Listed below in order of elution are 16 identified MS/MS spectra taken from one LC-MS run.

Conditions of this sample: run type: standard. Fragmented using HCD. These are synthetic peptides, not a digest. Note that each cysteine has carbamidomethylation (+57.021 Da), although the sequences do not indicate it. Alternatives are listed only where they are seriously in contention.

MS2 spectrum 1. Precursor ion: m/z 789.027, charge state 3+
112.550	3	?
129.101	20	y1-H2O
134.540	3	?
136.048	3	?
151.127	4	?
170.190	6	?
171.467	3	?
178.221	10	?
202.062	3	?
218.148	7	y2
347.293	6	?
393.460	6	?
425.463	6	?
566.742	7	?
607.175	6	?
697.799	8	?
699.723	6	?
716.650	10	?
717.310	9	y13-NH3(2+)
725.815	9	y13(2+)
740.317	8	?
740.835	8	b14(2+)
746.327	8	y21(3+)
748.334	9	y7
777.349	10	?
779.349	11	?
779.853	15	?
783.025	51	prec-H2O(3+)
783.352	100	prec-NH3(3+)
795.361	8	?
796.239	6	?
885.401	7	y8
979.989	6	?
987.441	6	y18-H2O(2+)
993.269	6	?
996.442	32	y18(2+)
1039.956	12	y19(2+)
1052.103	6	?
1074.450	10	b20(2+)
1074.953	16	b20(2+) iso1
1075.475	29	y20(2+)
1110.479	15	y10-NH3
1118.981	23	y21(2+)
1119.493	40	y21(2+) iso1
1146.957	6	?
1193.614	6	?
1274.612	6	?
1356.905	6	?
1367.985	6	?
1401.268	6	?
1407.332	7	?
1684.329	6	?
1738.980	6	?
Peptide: KSASPEVSEGHENQHGQESEAK [90%]
Calculated monoisotopic mass: 2364.0578 Da; Measured neutral mass: 2364.059 Da

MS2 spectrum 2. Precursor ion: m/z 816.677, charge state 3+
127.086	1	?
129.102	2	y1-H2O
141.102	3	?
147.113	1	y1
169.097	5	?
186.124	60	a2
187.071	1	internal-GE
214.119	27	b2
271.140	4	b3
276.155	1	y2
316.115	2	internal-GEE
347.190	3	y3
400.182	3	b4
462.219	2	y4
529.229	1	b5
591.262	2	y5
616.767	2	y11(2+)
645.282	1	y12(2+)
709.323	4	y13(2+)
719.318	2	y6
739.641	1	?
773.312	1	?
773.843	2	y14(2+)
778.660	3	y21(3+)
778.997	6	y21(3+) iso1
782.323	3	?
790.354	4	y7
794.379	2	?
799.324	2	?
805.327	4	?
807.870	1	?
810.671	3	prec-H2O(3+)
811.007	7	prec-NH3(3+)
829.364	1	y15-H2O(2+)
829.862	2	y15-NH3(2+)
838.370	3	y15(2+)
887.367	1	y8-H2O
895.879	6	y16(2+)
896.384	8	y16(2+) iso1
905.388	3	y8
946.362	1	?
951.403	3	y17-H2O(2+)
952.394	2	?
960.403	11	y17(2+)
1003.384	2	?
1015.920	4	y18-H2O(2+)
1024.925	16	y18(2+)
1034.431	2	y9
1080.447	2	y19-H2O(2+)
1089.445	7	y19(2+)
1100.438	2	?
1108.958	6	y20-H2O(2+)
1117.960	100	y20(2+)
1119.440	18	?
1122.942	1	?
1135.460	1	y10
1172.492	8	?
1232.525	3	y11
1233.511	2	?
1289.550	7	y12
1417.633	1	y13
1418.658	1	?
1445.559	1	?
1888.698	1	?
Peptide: NVGEEEDEEKGPTEDAQEDAEK [99%]
Calculated monoisotopic mass: 2447.0096 Da; Measured neutral mass: 2447.009 Da

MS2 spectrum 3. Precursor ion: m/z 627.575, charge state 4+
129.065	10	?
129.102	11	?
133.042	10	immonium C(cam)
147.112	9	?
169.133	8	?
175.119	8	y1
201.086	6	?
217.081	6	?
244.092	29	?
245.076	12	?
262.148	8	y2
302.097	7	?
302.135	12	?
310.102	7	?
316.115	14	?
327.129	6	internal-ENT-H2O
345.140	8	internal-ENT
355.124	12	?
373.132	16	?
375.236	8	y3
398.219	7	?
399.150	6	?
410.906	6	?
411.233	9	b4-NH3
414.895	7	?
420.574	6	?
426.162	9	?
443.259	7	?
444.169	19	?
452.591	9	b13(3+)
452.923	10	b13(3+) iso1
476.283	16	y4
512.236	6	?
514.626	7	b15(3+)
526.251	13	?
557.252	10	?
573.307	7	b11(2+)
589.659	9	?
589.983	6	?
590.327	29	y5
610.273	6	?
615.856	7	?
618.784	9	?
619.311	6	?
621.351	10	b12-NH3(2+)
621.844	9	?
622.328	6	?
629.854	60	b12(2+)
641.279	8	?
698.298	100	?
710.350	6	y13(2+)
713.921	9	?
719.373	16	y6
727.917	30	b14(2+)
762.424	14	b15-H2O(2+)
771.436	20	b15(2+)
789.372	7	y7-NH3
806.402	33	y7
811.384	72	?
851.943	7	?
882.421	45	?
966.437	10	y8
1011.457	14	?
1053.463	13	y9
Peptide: GLRTPPKSHNGLPVSCSENTLSR [99%]
Calculated monoisotopic mass: 2506.2711 Da; Measured neutral mass: 2506.271 Da

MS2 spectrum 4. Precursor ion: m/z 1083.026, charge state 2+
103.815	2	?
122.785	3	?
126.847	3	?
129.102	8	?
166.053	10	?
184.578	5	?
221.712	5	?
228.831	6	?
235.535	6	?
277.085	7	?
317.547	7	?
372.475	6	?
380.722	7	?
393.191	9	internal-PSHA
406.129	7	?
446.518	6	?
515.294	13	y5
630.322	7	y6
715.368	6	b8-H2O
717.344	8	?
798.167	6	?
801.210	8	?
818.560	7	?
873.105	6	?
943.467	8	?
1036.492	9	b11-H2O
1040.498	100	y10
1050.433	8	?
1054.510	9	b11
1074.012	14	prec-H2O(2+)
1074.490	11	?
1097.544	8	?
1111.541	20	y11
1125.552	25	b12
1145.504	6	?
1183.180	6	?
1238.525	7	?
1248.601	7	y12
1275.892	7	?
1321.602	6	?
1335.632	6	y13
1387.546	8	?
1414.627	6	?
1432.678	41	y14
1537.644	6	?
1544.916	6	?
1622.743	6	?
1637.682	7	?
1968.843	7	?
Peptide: SLSSTGSLPSHAPPSEDAATPR [90%]
Calculated monoisotopic mass: 2164.0396 Da; Measured neutral mass: 2164.037 Da

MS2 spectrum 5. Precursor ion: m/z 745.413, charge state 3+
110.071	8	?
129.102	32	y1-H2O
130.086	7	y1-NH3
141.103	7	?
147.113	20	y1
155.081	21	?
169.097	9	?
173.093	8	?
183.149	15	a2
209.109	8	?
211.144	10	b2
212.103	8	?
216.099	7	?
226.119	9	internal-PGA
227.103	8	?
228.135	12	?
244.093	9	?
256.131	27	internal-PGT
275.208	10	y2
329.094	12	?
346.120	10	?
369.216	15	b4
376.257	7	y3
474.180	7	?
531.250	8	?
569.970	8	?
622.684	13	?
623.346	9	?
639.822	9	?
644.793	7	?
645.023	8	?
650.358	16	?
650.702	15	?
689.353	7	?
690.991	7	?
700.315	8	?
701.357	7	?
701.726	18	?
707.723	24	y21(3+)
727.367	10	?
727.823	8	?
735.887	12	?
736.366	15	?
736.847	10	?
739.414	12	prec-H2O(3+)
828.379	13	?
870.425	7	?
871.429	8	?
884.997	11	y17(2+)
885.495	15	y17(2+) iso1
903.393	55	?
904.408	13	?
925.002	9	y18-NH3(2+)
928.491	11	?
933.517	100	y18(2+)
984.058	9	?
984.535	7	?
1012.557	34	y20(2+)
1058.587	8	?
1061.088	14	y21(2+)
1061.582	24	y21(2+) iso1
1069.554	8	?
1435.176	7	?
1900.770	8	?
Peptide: IPGTPGAGGRLSPENNQVLTKK [90%]
Calculated monoisotopic mass: 2233.2179 Da; Measured neutral mass: 2233.217 Da

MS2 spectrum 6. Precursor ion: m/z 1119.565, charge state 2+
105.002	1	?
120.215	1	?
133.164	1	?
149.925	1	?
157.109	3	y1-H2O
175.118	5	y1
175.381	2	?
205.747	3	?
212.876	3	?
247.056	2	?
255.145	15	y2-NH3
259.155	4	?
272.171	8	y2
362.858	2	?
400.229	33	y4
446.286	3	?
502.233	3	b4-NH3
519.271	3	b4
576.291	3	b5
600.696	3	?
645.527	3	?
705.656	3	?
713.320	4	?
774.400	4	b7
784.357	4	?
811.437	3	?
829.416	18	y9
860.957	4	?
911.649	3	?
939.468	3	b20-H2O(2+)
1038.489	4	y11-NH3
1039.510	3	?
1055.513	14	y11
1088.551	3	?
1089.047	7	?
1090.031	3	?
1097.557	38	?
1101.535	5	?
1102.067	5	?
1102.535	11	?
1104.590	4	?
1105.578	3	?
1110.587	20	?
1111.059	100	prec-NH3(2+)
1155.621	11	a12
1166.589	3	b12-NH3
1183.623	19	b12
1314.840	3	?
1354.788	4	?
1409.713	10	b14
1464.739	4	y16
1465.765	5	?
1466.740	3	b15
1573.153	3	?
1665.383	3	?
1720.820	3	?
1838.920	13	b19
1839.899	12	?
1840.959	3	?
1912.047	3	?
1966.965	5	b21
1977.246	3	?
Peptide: RFSQGPTPAAAVPEGTAAEGAPR [90%]
Calculated monoisotopic mass: 2237.1189 Da; Measured neutral mass: 2237.115 Da

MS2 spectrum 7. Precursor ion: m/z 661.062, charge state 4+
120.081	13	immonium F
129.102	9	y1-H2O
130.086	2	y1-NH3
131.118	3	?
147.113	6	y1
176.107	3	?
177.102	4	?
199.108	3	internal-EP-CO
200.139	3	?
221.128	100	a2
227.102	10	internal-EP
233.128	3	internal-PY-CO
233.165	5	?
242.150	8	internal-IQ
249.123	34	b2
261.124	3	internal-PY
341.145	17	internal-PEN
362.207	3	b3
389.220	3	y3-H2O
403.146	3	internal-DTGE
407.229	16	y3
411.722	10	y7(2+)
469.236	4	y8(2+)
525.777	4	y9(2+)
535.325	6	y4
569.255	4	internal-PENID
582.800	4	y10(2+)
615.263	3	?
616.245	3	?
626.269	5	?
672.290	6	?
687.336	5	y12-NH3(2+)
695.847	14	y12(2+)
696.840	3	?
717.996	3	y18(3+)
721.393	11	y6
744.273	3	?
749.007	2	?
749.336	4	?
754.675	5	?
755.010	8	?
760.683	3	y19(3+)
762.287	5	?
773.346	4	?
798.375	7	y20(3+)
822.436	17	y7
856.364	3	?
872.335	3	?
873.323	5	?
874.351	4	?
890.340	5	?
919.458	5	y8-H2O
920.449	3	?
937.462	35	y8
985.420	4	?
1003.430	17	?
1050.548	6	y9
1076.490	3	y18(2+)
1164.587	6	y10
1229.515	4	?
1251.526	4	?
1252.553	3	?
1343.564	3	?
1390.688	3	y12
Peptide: TFIQCSHFTEPENIDTGEKPYK [99%]
Calculated monoisotopic mass: 2640.2166 Da; Measured neutral mass: 2640.219 Da

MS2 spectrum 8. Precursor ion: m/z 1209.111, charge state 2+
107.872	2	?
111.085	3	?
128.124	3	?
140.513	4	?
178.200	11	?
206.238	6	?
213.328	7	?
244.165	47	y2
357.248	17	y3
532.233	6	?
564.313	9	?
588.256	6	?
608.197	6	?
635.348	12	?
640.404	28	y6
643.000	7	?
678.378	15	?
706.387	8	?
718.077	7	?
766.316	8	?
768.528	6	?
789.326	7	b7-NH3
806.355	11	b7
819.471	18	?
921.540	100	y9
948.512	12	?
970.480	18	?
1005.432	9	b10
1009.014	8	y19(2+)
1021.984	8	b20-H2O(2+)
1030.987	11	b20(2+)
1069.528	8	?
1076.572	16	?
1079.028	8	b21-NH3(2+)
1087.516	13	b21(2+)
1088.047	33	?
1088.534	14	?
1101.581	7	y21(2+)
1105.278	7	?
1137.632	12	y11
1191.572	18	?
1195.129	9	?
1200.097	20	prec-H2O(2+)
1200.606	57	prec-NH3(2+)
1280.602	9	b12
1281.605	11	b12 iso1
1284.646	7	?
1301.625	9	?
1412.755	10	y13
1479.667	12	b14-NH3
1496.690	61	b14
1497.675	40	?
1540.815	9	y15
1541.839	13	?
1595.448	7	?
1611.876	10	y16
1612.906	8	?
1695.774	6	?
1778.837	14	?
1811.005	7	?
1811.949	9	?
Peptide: SQANQNYAGAKFSEPPSPSVLPK [90%]
Calculated monoisotopic mass: 2416.2023 Da; Measured neutral mass: 2416.207 Da

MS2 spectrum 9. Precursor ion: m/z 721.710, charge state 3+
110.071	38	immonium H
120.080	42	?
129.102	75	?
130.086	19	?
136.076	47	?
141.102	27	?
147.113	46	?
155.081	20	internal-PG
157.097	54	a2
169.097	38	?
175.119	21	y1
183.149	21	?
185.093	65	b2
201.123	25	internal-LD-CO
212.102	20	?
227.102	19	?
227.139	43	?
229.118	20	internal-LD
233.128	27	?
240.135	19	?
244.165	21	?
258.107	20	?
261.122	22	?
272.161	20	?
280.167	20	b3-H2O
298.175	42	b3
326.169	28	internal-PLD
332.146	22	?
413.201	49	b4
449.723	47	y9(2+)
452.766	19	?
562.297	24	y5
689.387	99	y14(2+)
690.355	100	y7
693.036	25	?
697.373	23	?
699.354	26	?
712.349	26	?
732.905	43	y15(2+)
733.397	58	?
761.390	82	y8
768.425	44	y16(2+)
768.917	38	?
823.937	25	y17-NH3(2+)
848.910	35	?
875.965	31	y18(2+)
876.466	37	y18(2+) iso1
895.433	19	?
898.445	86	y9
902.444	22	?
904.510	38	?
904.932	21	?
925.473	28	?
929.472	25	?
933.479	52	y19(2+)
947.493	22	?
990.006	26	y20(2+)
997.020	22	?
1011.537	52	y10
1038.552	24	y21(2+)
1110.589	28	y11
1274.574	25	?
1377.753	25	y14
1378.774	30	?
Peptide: SPLDSQASPGLVLHAGAATSQR [99%]
Calculated monoisotopic mass: 2162.1080 Da; Measured neutral mass: 2162.108 Da

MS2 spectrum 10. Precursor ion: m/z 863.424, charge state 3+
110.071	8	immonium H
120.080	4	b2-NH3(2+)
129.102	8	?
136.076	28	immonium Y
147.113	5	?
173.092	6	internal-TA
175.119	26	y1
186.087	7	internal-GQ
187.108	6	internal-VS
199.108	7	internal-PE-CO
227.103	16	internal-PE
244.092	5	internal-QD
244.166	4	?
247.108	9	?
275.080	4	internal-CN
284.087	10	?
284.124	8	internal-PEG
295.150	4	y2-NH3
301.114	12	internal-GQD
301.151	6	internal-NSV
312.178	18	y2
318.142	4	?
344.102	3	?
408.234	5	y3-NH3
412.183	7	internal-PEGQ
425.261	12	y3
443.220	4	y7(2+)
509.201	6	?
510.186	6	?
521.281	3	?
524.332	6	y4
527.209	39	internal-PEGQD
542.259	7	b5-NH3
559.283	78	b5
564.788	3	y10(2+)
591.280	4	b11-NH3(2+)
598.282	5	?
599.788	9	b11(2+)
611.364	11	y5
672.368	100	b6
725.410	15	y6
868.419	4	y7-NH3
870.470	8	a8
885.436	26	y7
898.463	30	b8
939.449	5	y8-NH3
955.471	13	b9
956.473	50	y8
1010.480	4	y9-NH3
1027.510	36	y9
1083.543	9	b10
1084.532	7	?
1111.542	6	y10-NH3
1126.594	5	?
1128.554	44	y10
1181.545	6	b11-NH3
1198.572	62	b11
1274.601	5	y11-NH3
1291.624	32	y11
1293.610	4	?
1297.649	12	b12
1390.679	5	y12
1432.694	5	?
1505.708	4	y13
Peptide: RVSTDLPEGQDVYTAACNSVIHR [99%]
Calculated monoisotopic mass: 2587.2449 Da; Measured neutral mass: 2587.250 Da

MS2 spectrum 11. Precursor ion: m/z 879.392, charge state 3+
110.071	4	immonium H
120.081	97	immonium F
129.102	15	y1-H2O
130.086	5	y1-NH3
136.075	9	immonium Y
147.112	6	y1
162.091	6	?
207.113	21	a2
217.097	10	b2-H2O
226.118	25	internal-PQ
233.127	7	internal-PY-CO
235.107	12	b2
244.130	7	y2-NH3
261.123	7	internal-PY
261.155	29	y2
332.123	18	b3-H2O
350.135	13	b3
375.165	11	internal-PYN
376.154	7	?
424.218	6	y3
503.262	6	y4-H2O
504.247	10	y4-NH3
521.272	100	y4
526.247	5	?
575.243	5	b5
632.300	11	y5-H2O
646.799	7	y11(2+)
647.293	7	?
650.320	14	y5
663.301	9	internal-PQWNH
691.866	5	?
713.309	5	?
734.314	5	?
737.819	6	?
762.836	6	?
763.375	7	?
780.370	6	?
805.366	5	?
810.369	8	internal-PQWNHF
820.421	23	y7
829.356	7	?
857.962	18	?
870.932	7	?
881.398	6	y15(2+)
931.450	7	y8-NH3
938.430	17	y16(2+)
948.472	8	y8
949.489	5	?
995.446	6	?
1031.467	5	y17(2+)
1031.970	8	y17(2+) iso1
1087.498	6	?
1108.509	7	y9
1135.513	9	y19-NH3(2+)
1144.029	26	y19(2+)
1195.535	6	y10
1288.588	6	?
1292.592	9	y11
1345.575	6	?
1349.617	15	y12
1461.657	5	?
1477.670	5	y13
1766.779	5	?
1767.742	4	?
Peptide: FSDPQWNHFQGPSCQGLEPYNK [99%]
Calculated monoisotopic mass: 2635.1550 Da; Measured neutral mass: 2635.154 Da

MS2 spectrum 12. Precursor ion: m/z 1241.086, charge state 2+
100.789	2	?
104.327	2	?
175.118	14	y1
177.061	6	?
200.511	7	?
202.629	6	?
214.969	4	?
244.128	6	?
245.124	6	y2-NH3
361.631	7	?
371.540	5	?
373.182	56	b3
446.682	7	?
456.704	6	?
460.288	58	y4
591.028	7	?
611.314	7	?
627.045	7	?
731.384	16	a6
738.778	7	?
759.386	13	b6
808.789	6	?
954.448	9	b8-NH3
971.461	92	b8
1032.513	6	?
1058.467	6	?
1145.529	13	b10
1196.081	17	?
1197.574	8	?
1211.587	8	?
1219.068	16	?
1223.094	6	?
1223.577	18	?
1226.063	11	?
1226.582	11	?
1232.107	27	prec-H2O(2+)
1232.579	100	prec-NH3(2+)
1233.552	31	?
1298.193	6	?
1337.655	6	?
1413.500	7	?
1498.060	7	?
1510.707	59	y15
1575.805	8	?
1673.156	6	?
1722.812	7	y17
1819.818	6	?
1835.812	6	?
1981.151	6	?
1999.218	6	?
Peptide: RTDICLPDSSPNAFSTSGDVVSR [90%]
Calculated monoisotopic mass: 2480.1602 Da; Measured neutral mass: 2480.157 Da

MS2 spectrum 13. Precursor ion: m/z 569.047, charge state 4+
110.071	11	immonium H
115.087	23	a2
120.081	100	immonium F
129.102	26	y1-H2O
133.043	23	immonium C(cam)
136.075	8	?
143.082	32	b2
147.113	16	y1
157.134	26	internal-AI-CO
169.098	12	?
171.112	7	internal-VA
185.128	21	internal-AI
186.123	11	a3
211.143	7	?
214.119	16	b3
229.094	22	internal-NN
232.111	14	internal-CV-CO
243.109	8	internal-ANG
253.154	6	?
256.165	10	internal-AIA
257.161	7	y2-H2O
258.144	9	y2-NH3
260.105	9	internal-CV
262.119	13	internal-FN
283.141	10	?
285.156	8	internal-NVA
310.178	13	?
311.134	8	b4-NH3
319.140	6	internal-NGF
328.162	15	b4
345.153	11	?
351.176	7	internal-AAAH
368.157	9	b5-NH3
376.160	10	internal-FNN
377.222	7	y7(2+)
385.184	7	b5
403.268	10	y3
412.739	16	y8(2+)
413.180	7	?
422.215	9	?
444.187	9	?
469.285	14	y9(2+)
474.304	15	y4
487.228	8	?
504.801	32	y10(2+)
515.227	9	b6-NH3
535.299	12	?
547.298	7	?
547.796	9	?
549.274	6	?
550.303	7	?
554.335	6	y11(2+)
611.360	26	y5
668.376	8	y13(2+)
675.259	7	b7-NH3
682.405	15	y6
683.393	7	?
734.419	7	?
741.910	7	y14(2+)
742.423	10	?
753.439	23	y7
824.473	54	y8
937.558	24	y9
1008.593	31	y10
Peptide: AAANGFCVFNNVAIAAAHAKQK [99%]
Calculated monoisotopic mass: 2272.1535 Da; Measured neutral mass: 2272.159 Da

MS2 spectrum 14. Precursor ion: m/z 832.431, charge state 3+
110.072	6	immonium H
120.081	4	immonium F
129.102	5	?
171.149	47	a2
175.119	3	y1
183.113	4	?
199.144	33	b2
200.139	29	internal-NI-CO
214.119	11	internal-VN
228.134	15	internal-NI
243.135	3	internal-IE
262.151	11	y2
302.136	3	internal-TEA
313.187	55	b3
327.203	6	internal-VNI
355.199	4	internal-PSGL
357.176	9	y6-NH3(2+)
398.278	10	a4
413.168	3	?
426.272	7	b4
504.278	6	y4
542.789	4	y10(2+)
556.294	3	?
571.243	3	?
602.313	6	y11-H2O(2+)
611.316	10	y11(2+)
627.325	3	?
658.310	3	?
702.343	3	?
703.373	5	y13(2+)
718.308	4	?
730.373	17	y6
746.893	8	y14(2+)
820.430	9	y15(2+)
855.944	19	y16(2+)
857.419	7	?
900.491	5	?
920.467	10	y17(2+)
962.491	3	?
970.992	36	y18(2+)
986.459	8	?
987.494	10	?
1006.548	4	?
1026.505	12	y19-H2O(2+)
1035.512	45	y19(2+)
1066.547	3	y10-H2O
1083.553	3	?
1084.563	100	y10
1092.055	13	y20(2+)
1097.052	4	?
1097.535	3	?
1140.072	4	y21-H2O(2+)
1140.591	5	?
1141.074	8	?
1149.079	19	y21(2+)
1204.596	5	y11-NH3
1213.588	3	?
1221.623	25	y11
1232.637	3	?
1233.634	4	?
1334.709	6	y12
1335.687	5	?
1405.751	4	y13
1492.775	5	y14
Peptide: VVNIETEAFSALHPSGLPELESR [99%]
Calculated monoisotopic mass: 2494.2704 Da; Measured neutral mass: 2494.271 Da

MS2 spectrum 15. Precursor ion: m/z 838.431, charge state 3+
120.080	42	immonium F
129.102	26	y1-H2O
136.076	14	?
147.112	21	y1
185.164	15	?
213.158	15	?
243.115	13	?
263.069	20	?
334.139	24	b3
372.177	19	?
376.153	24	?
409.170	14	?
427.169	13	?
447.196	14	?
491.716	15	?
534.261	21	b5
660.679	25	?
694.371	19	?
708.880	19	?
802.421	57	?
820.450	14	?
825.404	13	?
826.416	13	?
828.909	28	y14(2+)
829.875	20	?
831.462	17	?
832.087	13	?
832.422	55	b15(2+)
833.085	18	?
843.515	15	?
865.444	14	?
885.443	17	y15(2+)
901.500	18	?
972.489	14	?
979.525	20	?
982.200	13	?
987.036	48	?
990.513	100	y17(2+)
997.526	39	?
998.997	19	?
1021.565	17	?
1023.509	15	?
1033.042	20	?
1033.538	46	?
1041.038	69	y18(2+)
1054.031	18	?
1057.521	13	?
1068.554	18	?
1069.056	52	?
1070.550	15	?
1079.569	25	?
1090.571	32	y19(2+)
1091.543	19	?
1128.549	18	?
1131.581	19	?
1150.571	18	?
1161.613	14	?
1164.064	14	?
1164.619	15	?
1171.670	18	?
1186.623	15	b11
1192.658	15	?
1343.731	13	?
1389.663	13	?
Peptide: GEFVTPLLETVSSFRPNEFESK [90%]
Calculated monoisotopic mass: 2512.2486 Da; Measured neutral mass: 2512.271 Da

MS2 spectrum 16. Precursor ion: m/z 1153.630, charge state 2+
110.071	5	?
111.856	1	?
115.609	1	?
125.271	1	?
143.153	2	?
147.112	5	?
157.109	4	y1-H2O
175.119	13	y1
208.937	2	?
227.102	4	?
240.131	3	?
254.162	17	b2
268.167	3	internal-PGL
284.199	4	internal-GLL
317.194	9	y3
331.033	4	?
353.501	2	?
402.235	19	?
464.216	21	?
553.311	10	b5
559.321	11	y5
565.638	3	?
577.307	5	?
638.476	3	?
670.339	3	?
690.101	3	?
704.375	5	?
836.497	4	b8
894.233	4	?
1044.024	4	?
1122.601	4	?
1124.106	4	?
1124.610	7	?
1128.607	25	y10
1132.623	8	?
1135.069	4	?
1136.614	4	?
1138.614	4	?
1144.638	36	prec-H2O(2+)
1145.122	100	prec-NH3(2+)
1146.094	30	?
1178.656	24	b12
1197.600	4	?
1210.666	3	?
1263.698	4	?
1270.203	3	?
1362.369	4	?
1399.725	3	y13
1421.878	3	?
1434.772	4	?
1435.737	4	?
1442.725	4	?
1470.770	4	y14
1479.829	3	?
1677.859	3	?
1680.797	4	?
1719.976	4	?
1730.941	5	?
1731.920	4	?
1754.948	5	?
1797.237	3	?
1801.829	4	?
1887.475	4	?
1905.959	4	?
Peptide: RPGLEGLLAGVDNNLVELEAAR [90%]
Calculated monoisotopic mass: 2305.2390 Da; Measured neutral mass: 2305.245 Da